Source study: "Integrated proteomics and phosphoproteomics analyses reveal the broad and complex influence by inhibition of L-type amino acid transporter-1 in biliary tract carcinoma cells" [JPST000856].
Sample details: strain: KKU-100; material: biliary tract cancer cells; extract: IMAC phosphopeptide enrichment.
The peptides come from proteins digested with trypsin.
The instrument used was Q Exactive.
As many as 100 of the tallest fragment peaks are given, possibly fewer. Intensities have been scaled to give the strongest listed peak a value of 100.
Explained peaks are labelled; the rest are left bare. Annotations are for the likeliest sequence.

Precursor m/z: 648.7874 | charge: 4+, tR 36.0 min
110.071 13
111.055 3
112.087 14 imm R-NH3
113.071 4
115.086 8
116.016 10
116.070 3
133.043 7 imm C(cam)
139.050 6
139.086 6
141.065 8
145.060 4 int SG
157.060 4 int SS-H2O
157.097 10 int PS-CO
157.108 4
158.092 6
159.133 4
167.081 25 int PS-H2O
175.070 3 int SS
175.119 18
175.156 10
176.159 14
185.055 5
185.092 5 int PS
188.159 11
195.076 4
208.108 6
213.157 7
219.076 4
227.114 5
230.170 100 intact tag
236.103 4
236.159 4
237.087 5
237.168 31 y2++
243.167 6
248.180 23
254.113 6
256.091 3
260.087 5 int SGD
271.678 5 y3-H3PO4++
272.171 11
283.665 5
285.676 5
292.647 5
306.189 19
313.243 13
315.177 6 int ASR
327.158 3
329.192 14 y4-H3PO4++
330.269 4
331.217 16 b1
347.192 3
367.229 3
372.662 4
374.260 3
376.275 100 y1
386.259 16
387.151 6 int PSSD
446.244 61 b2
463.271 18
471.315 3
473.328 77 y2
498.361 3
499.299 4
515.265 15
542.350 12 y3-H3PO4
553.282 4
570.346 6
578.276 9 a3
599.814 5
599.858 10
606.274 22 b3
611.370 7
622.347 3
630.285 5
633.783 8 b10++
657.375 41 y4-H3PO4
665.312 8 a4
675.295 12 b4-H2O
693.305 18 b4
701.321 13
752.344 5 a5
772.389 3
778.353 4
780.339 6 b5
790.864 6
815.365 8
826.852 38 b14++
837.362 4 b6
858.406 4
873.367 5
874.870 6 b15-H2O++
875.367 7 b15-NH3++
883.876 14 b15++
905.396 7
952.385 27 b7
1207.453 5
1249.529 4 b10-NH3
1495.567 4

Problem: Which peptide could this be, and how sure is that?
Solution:
- (tmt)-TDC(cam)SSGDASRPSSDNADS(ph)PK(tmt)	0.99

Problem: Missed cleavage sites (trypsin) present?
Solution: None were missed.

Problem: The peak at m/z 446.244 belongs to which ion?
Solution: m/z 446.244, ion b2, the first 2 residues (TD), charge 1+.

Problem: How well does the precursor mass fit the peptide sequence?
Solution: Since the calculated m/z is 648.7876, the error works out to -0.3 ppm.